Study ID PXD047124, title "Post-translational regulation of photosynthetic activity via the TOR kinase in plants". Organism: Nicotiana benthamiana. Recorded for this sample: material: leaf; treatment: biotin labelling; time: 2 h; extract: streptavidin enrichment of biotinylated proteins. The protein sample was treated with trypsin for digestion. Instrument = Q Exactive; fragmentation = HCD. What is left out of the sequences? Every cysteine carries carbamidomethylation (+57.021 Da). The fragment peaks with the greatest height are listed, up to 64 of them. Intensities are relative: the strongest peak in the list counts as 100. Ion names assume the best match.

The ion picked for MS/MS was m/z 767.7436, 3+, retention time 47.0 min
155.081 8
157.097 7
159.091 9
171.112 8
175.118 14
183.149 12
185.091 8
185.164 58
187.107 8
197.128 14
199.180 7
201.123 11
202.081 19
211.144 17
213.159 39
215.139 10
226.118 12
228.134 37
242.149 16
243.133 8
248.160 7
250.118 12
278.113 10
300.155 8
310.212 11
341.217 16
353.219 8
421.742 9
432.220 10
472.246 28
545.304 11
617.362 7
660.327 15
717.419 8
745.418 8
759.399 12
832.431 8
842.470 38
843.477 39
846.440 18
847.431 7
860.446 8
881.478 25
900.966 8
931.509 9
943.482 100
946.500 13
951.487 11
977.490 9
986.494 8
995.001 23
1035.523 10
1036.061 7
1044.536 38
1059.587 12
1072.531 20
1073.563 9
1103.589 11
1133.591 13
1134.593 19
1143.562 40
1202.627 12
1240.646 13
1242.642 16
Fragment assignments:
175.118 y1
202.081 b2
242.149 int. GLA
300.155 int. VAE
341.217 int. VLQ
472.246 y8++
545.304 y4
660.327 y5
759.399 y6
846.440 y7
931.509 y17-H2O++
943.482 y8
946.500 b9
1059.587 b10
1072.531 y9
1143.562 y10
1242.642 y11
Rank 1: SNYGLAVLQLVAEPSVDEQIR
ID confidence: 99%
Modifications: none
Monoisotopic mass: 2300.2012 Da
Mass error: +3.4 ppm
Explained intensity: 35%
Cleavages seen: 11 of 20
Measured neutral mass: 2300.209 Da
Order not shown by the fragments: S1-N2, Y3-Q9, E18-I20